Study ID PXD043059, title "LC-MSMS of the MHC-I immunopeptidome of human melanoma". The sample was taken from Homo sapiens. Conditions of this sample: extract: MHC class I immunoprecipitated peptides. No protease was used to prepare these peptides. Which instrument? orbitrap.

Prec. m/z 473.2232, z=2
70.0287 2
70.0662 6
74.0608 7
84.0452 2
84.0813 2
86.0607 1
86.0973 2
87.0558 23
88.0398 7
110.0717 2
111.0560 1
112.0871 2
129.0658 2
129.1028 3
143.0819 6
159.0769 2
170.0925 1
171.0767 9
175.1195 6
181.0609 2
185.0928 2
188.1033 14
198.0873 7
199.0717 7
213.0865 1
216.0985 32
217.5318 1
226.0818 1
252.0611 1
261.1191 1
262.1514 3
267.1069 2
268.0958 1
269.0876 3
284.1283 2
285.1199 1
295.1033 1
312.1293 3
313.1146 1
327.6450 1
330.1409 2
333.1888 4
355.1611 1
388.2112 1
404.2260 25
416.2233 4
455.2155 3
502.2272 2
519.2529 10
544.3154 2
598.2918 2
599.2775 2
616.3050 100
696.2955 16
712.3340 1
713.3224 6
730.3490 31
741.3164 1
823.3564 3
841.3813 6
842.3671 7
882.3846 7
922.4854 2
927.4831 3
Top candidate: NTNPDAASR (confidence 99%)
Formula: C36H60N14O16
Precursor error: +0.7 ppm
Bond coverage: 7 of 8
From protein: Bifunctional polynucleotide phosphatase/kinase (PNKP, Q96T60)
Protein positions: 423-431
Annotated peaks:
ion	m/z
immonium P	70.0662
immonium T	74.0608
a1	87.0558
immonium D	88.0398
immonium R-NH3	112.0871
internal AA	143.0819
internal AS	159.0769
y1	175.1195
internal PD-CO	185.0928
a2	188.1033
b2-H2O	198.0873
b2-NH3	199.0717
internal PD	213.0865
b2	216.0985
y2	262.1514
b3-H2O	312.1293
b3-NH3	313.1146
b3	330.1409
y3	333.1888
internal PDAA	355.1611
y4	404.2260
y5-NH3	502.2272
y5	519.2529
y6-H2O	598.2918
y6-NH3	599.2775
y6	616.3050
y7-H2O	712.3340
y7-NH3	713.3224
y7	730.3490